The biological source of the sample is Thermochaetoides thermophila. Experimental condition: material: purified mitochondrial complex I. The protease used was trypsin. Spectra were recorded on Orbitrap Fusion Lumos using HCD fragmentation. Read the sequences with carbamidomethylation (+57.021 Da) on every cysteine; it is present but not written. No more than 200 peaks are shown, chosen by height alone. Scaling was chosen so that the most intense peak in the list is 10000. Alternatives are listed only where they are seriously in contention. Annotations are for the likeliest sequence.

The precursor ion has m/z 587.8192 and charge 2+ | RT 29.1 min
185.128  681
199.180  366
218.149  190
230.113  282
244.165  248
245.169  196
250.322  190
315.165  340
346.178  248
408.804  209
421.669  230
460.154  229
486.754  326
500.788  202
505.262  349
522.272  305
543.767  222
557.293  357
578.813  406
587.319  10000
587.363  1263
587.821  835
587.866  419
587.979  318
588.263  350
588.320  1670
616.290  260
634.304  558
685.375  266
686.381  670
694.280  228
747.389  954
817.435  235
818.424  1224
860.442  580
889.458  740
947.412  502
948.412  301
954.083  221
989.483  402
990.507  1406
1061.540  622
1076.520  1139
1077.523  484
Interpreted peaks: y2 (218.15) | y5 (505.26) | y6 (634.30) | y7 (747.39) | y8 (818.42) | y9 (889.46) | y10 (990.51) | y11 (1061.54) | b2 (185.13) | y3-H2O (315.17) | y6-H2O (616.29) | y10-H2O++ (486.75) | y11-H2O++ (522.27) | precursor-H2O++ (578.81) | precursor++ (587.82)
Peptide call: IATAALETADAK
Probability correct: 99%
Formula: C50H87N13O19
Error: -0.2 ppm
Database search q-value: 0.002
Precursor neutral mass: 1173.624 Da
Peptide ends: one end was not made by the enzyme